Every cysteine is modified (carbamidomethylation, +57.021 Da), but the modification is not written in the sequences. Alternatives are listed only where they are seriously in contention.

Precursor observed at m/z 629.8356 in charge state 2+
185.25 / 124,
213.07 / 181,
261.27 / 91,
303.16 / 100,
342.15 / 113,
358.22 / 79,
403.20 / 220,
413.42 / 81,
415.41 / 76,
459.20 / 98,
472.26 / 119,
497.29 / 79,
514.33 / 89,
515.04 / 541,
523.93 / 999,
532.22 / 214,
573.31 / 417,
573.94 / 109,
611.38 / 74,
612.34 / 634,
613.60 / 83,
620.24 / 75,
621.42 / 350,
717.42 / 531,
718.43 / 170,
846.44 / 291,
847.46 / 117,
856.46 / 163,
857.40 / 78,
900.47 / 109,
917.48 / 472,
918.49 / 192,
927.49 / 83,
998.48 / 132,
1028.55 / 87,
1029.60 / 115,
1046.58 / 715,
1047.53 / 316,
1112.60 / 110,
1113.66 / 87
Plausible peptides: {"IVEAEGKEAANK": "99%"}
Modified residues: none
Molecular formula: C53H91N15O20
Mass error: +0.1 ppm
Cleavages seen: 10 of 11
Protein match: Isocitrate dehydrogenase [NADP] (HNR31_000536, A0A7V9Z4B3)
Residues: 257-268
Stretches of unproven order: G6-K7
Labelled peaks:
ion	m/z
a2	185.25
b2	213.07
y2	261.27
b3	342.15
y4	403.20
b4	413.42
y9^2	459.20
a5	514.33
y10^2	523.93
y5	532.22
y11^2	573.31
y7	717.42
y7 iso1	718.43
y8	846.44
y8 iso1	847.46
b8	856.46
b8 iso1	857.40
y9-17	900.47
y9	917.48
y9 iso1	918.49
b9	927.49
b10	998.48
y10-18	1028.55
y10	1046.58
y10 iso1	1047.53
b11	1112.60
b11 iso1	1113.66

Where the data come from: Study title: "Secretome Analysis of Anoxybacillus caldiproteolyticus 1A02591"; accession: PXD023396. The sample was taken from Thermaerobacillus caldiproteolyticus. Sample conditions: strain: 1A02591; material: culture supernatant (secretome); medium: casein medium (0.3% casein, 0.2% yeast extract, artificial seawater, pH 7.5); time: 12 h growth at 55°C; extract: TCA/acetone precipitated proteins, trypsin digest; genome: JAEILW000000000. The digestion used trypsin. MS/MS on LTQ Orbitrap Elite, fragmentation by CID. Low-resolution MS/MS; allow 0.5 m/z on fragment masses.